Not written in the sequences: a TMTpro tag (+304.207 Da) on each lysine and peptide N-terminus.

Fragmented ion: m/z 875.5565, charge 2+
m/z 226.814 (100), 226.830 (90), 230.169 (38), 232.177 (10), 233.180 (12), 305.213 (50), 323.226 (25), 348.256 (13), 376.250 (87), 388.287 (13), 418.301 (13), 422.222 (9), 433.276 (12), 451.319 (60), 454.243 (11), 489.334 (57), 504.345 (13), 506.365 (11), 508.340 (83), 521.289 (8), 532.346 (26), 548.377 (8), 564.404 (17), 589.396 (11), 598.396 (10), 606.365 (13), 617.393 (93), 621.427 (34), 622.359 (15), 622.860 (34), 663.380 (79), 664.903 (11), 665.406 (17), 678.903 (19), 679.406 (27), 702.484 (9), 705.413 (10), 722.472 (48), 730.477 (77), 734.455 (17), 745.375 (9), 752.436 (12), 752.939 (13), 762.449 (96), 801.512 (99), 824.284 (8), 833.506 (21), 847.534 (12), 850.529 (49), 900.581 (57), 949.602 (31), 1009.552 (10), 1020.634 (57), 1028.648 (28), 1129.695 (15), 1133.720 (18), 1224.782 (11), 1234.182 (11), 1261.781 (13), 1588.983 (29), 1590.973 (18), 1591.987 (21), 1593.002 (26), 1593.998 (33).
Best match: ALQIAVQTLGK
Estimated probability: 0.99
Modifications: only the fixed ones
Precursor error: -1.4 ppm
Intensity explained: 51%
Bond coverage: 10 of 10
Source protein: Dihydroorotate dehydrogenase (quinone) (pyrD, Q6MPX3)
Residues: 262-272
Measured neutral mass: 1749.098 Da
Ions assigned:
305.213  tag ion
348.256  a(1)
376.250  b(1)
451.319  y(1)
489.334  b(2)
508.340  y(2)
589.396  a(3)
617.393  b(3)
621.427  y(3)
702.484  a(4)
722.472  y(4)
730.477  b(4)
801.512  b(5)
833.506  y(5)-NH3
850.529  y(5)
900.581  b(6)
949.602  y(6)
1020.634  y(7)
1028.648  b(7)
1129.695  b(8)
1133.720  y(8)
1261.781  y(9)

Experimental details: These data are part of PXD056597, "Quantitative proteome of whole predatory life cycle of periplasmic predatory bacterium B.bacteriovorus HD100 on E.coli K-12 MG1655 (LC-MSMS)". The sample under study is from Bdellovibrio bacteriovorus HD100. Recorded for this sample: strain: HD100 and K-12 MG1655; material: cell pellet; genotype: wild type; medium: Ca/HEPES buffer. Digest: trypsin. Spectra from Orbitrap Fusion Lumos.